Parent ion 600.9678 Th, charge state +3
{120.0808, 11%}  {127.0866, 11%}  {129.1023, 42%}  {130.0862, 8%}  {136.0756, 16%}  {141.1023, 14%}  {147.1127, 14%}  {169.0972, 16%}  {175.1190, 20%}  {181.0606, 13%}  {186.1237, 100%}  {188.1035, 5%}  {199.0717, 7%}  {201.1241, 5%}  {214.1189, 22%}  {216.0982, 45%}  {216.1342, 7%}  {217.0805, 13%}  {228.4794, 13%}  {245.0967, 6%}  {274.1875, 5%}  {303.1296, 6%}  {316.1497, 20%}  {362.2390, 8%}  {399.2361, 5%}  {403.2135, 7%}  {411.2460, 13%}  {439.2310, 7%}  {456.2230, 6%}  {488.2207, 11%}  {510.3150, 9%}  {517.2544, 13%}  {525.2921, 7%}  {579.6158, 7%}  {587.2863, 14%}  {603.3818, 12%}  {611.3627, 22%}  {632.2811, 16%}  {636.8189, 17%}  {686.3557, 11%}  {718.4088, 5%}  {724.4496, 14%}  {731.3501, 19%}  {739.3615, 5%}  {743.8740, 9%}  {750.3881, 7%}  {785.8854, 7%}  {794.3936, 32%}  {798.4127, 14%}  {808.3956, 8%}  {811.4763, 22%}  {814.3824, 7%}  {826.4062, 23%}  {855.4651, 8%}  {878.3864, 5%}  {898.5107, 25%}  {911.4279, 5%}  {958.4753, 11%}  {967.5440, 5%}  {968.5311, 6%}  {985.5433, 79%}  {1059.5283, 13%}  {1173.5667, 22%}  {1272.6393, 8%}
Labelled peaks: 147.11 -> y1+ | 362.24 -> y3+ | 603.38 -> y6+ | 718.41 -> y7+ | 855.47 -> y8+ | 958.48 -> y9+ | 1059.53 -> y10+ | 1173.57 -> y11+ | 587.29 -> y11++ | 1272.64 -> y12+ | 636.82 -> y12++ | 686.36 -> y13++ | 743.87 -> y14++ | 794.39 -> y15++ | 214.12 -> b2+ | 129.10 -> y1-H2O+ | 130.09 -> y1-NH3+ | 785.89 -> y15-NH3++ | 186.12 -> a2+ | 316.15 -> internal VTD
Matches:
#1 NVTDVVNTCHDAGISKK (prob. 99%)
Formula: C74H125N23O27S; Intensity explained: 40%; Backbone bonds with an ion: 12 of 16; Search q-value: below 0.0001; Protein's organism: Homo sapiens; Observed mass: 1799.882 Da; Stretches of unproven order: N1-V2, A12-I14, S15-K16
Apparently also in the isolation window: IERPGEGSPM(+15.99)VDNPMR [z=3] - 175.12 -> y1+ | 399.24 -> b3+ | 403.21 -> y3+ | 517.25 -> y4+ | 632.28 -> y5+ | 731.35 -> y6+ | 826.41 -> b8+ | 878.39 -> y7+

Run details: Source organism: Homo sapiens. Sample conditions: strain: HEK-293T; material: nuclear extract; extract: mNeonGreen-Trap immunoprecipitation. Proteolysis was carried out with trypsin. The spectra come from Orbitrap Exploris 480, and fragmentation was by HCD.